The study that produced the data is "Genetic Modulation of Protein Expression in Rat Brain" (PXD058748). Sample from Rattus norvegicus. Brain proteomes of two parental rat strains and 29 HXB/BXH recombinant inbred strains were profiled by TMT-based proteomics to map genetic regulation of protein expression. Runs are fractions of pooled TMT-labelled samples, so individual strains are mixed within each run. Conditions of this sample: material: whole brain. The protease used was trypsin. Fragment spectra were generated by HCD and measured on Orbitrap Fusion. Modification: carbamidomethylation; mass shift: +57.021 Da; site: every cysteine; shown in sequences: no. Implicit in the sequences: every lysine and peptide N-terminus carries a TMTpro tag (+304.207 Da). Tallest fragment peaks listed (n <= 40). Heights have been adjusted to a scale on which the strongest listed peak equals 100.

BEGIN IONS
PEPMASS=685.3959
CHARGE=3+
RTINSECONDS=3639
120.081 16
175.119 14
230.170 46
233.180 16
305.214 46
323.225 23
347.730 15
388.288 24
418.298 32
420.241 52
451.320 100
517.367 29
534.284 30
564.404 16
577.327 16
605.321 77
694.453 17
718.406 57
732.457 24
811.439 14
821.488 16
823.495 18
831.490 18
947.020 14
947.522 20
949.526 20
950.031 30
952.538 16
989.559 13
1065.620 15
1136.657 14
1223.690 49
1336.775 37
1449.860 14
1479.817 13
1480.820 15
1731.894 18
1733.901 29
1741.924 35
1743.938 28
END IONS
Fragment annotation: 451.320 y1; 694.453 y3; 347.730 y3++; 823.495 y4; 952.538 y5; 1065.620 y6; 1136.657 y7; 1223.690 y8; 1336.775 y9; 1449.860 y10; 420.241 b1; 534.284 b2; 605.321 b3; 718.406 b4; 831.490 b5; 989.559 b7; 577.327 a3; 305.214 whole tag
Putative peptide: DNALLSAIEESRK (0.99)
Mods: only the fixed ones
Chemical formula: C76[13C]14H154N20[15N]4O29
Calculated mass: 2053.1665 Da
Matched intensity: 55%
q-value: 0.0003
Species: Rattus norvegicus
Observed mass: 2053.166 Da